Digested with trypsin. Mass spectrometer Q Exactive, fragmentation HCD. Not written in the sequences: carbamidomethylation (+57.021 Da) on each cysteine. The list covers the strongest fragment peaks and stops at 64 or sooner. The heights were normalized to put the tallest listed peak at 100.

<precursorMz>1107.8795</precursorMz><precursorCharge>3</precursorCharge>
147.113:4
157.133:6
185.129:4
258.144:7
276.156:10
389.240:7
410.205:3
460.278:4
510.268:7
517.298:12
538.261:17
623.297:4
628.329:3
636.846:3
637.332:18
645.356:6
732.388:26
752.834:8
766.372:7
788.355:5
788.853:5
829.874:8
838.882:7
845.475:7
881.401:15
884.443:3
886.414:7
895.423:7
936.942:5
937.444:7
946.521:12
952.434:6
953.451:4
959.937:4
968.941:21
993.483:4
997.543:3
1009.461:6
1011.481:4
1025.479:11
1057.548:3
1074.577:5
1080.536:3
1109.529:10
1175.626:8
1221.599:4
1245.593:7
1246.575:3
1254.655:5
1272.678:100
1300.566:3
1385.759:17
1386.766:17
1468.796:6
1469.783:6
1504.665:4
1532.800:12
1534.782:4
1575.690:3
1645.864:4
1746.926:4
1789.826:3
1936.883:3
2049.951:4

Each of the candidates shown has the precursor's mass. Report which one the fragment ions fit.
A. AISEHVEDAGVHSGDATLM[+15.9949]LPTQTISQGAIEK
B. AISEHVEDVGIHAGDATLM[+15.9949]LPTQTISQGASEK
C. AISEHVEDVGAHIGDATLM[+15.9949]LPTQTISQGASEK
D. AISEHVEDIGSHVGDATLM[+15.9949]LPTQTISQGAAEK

Option A. The b and y ion matches total 37 for A, 7 for B, 9 for C and 7 for D.

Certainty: 99%
Fragment matches: 147.113: y1, 157.133: a2, 185.129: b2, 258.144: y2-H2O, 276.156: y2, 389.240: y3, 460.278: y4, 510.268: a5, 517.298: y5, 538.261: b5, 623.297: b12²⁺, 628.329: y6-NH3, 636.846: y12²⁺, 637.332: b6, 645.356: y6, 732.388: y7, 752.834: b15²⁺, 766.372: b7, 788.355: b16²⁺, 788.853: b16²⁺+i, 829.874: b17-H2O²⁺, 838.882: b17²⁺, 845.475: y8, 881.401: b8, 886.414: b18-H2O²⁺, 895.423: b18²⁺, 946.521: y9, 952.434: b9, 959.937: b19-H2O²⁺, 968.941: b19²⁺, 1009.461: b10, 1025.479: b20²⁺, 1057.548: y10-NH3, 1074.577: y10, 1175.626: y11, 1245.593: b12, 1254.655: y12-H2O, 1272.678: y12, 1385.759: y13, 1386.766: y13+i, 1468.796: y14-CH4SO, 1504.665: b15, 1532.800: y14, 1575.690: b16, 1645.864: y15, 1746.926: y16, 1789.826: b18, 1936.883: b19, 2049.951: b20